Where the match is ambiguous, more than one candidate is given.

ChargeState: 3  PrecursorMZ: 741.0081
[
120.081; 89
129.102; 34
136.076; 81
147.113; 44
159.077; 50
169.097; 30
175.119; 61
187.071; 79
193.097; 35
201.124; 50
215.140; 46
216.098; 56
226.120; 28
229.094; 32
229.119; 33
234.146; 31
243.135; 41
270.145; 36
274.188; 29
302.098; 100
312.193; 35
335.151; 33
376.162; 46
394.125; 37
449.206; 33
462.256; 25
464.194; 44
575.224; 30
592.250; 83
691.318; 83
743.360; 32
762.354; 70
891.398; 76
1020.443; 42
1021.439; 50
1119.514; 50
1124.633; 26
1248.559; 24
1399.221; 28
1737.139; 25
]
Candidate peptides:
#1 DADLSQLQTEVEEAVQEC[Carbamidomethyl]R at M+1 (85%)
#2 other (15%)
Mods: carbamidomethylation on C18; Formula: C89H146N26O38S; Explained intensity: 56%; From protein: Myosin-7 (MYH7, P12883); Precursor neutral mass: 2220.002 Da (M+1 peak); Residues the ladder does not order: D1-A2, L4-L7, Q8-T9
Ion assignments:
[
120.081; 89 <unknown>
129.102; 34 <unknown>
136.076; 81 <unknown>
147.113; 44 <unknown>
159.077; 50 <a2>
169.097; 30 <unknown>
175.119; 61 <y1>
187.071; 79 <b2>
193.097; 35 <unknown>
201.124; 50 <LS internal>
215.140; 46 <unknown>
216.098; 56 <SQ internal>
226.120; 28 <unknown>
229.094; 32 <unknown>
229.119; 33 <DL internal>
234.146; 31 <unknown>
243.135; 41 <unknown>
270.145; 36 <unknown>
274.188; 29 <unknown>
302.098; 100 <b3>
312.193; 35 <unknown>
335.151; 33 <y2>
376.162; 46 <unknown>
394.125; 37 <unknown>
449.206; 33 <unknown>
462.256; 25 <unknown>
464.194; 44 <y3>
575.224; 30 <y4-NH3>
592.250; 83 <y4>
691.318; 83 <y5>
743.360; 32 <b7>
762.354; 70 <y6>
891.398; 76 <y7>
1020.443; 42 <y8>
1021.439; 50 <y8 M+1>
1119.514; 50 <y9>
1124.633; 26 <unknown>
1248.559; 24 <y10>
1399.221; 28 <unknown>
1737.139; 25 <unknown>
]

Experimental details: Sample: Homo sapiens. Conditions of this sample: clinical group: histologically normal; time: adult; material: heart; extract: basic reversed-phase peptide fractionation; method: basic reversed-phase fractionation, LTQ Orbitrap Elite; fraction: 11. The fragmentation method was HCD.